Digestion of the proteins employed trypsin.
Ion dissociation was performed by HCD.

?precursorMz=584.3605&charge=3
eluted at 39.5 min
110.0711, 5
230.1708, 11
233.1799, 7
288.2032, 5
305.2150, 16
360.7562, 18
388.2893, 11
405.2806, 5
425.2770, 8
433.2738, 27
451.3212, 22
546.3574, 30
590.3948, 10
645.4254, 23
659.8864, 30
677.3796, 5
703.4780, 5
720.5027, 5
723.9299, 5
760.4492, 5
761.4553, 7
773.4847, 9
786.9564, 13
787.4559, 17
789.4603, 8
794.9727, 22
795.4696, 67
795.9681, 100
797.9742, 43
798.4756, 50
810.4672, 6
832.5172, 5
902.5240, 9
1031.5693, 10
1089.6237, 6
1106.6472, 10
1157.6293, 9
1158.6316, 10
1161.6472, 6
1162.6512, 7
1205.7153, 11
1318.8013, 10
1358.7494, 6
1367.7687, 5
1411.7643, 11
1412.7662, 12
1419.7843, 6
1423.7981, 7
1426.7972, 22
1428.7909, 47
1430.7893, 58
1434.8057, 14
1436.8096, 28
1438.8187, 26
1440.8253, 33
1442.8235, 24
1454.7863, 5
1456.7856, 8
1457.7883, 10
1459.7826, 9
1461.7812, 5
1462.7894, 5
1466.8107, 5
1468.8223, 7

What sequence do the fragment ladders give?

The precursor m/z of 584.3605 at charge 3+ translates to a neutral mass of 1750.060 Da.

y ladder from the C-terminus, baseline water + proton = 19.018:
y1 451.3212: +432.3034 = K(+304.21)
y3 720.5027: +269.1815 = a gap consistent with L/I + R
y ion 1106.6472: +386.1445 = unidentified residues
y ion 1205.7153: +99.0681 = V
y ion 1318.8013: +113.0860 = L/I
Step from the final y ion to the whole peptide (MH+): 432.27 = Q with the terminal +304.21

Stepping through the b ions from the N-terminus, beginning from a proton (1.007):
b1 433.2738: +432.2665 = Q with the terminal +304.21
b2 546.3574: +113.0836 = L/I
b3 645.4254: +99.0680 = V
b4 773.4847: +128.0593 = Q
b5 902.5240: +129.0393 = E
b6 1031.5693: +129.0453 = E
From the last b ion up to MH+ less water: 701.49 = unidentified residues

Result: [TMTpro]-QLVQEE(269.1815 Da)K[TMTpro], incomplete where a mass is shown. Any L could be I.

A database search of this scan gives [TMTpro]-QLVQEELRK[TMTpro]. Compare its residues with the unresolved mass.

269.1815 = LR (calculated 269.185)
The peptide's calculated mass is 1750.060 Da.

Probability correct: 99%
Fragment annotation:
305.22 → whole tag
360.76 → y3 2+
405.28 → a1
425.28 → y4 2+
433.27 → b1
451.32 → y1
546.36 → b2
590.39 → y2-NH3
645.43 → b3
703.48 → y3-NH3
720.50 → y3
773.48 → b4
832.52 → y4-NH3
902.52 → b5
1031.57 → b6
1089.62 → y6-NH3
1106.65 → y6
1205.72 → y7
1318.80 → y8